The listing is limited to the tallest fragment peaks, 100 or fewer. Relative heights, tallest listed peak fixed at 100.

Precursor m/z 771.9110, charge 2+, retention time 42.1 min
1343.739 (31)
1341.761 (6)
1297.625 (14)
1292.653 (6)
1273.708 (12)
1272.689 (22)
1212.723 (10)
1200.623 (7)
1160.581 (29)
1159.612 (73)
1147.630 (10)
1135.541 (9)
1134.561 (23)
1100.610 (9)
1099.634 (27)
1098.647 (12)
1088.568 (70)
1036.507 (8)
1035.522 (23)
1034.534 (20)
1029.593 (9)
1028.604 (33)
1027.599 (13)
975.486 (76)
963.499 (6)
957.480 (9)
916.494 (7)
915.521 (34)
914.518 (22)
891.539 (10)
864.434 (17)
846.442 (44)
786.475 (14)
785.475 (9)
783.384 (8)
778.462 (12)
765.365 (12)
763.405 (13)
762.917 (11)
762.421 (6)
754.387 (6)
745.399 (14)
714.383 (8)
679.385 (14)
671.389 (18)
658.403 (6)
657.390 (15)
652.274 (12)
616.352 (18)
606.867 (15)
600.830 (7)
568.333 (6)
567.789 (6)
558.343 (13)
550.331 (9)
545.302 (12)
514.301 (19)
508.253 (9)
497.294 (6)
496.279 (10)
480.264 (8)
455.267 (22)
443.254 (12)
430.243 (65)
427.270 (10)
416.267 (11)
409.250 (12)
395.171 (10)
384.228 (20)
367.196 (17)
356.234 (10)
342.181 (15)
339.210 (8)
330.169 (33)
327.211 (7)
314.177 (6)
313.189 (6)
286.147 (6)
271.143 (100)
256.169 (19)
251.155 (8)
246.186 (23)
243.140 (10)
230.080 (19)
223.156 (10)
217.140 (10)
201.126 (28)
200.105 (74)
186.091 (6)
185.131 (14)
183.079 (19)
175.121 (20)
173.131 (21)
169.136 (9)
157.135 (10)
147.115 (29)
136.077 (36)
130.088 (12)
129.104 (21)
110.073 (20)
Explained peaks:
110.073 imm. H
129.104 y1-H2O
130.088 y1-NH3
136.077 imm. Y
147.115 y1
230.080 b2
246.186 y2
409.250 y3
567.789 b11^2
600.830 y11^2
652.274 b6
679.385 y6
714.383 y13^2
762.917 prec-H2O^2
763.405 prec-NH3^2
765.365 b7
778.462 y7
864.434 b8
891.539 y8
1028.604 y9
1134.561 b11
1297.625 b12
Potential peptides:
  DNLGDHLVGNVYVK, 0.99
Formula: C68H107N19O22; Theoretical neutral mass: 1541.7838 Da; Matched intensity: 20%; Bond coverage: 10 of 13; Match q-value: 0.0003; Neutral mass: 1541.807 Da; Specificity: one end was not made by the enzyme; Residues whose order the peaks leave open: G4-D5, G9-V11

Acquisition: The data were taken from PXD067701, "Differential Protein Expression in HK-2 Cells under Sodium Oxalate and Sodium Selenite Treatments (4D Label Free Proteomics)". The sample is from Homo sapiens. Sample conditions: strain: HK-2; material: cells; treatment: sodium oxalate. For digestion, trypsin was used. How were the spectra acquired? On Q Exactive, using HCD.